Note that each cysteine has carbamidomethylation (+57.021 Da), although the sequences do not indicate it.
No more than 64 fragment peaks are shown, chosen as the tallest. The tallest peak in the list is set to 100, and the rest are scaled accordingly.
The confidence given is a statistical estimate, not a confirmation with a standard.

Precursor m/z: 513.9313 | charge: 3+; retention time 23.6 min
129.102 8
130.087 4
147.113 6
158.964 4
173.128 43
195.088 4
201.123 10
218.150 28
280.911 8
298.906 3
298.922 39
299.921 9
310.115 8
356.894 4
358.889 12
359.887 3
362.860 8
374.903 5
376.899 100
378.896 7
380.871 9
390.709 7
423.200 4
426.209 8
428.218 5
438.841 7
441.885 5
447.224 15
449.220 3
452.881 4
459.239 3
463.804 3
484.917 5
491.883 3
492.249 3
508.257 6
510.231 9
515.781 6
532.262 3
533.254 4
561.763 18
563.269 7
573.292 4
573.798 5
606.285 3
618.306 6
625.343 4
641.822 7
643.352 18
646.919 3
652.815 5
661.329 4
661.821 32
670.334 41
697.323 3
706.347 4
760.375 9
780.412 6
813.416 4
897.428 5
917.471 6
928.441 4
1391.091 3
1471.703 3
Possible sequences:
  SLGHDIHHPRGDAK - almost certain
Molecular formula: C65H102N24O20 | Calculated monoisotopic mass: 1538.7702 Da | Share of listed intensity explained: 52% | Measured neutral mass: 1538.772 Da | Peptide ends: one end was not made by the enzyme | Order not fixed by the main ion series: P9-D12
Identified fragments: 173.128 -> a(2), 670.334 -> y(12)^2, 661.821 -> b(12)^2, 218.150 -> y(2), 643.352 -> y(6), 447.224 -> y(12)^3, 201.123 -> b(2), 510.231 -> b(5), 760.375 -> b(7), 129.102 -> y(1)-18, 426.209 -> internal-PRGD, 310.115 -> internal-GHD, 390.709 -> y(7)^2, 641.822 -> y(11)^2, 147.113 -> y(1), 515.781 -> y(9)^2, 780.412 -> y(7), 917.471 -> y(8), 508.257 -> precursor-17^3, 428.218 -> y(11)^3, 897.428 -> b(8), 573.798 -> y(10)^2 iso1, 652.815 -> b(12)-18^2, 484.917 -> y(13)^3, 573.292 -> y(10)^2, 661.329 -> y(12)-18^2, 130.087 -> y(1)-17, 423.200 -> internal-LGHD, 625.343 -> y(6)-18, 195.088 -> internal-GH, 449.220 -> b(8)^2, 459.239 -> y(8)^2

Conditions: The protease here was trypsin. Measurements were performed with Q Exactive HF as the instrument.